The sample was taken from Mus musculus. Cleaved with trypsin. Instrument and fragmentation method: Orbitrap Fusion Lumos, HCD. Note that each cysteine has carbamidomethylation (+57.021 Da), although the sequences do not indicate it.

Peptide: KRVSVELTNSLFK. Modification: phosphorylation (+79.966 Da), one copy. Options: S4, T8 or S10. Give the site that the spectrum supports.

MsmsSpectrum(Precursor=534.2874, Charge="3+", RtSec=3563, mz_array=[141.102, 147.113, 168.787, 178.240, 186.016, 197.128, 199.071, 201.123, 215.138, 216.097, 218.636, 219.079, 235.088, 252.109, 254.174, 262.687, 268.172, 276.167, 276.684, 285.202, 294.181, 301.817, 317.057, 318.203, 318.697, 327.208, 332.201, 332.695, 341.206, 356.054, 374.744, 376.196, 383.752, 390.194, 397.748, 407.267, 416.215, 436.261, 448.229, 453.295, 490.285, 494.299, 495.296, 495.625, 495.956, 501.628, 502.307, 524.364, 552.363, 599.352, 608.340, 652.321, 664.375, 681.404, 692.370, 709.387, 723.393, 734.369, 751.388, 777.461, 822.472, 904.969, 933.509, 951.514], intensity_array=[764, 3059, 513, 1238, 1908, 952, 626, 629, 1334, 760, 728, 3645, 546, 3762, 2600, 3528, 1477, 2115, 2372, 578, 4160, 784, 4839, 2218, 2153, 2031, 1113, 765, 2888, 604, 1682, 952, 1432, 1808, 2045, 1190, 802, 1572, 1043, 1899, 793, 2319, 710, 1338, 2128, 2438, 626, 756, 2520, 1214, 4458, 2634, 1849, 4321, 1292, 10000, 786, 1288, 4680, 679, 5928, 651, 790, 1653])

The assignment to S4 agrees with b6 2+ at 390.194, y6 at 709.387 and y7 at 822.472, while the assignment to T8 does not. Localization to S4 is in line with y5 at 608.340, y6 at 709.387 and y7 at 822.472; localization to S10 is not. The modification is assigned to S4: KRVS(+79.97)VELTNSLFK.

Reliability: firm
Ion assignments: y1 = 147.113 | y2 = 294.181 | y3 = 407.267 | y4 = 494.299 | y5 = 608.340 | y6 = 709.387 | y7 = 822.472 | y8 = 951.514 | b2 = 285.202 | b6 2+ = 390.194 | y8-H2O = 933.509 | b4-H3PO4 = 453.295 | b5-H3PO4 = 552.363 | b5-H3PO4 2+ = 276.684 | b6-H3PO4 = 681.404 | b6-H3PO4 2+ = 341.206 | b7-H3PO4 2+ = 397.748 | parent-H3PO4 3+ = 501.628 | internal LT-H2O = 197.128 | internal SL = 201.123 | internal LT = 215.138 | internal TN = 216.097 | internal LTNS = 416.215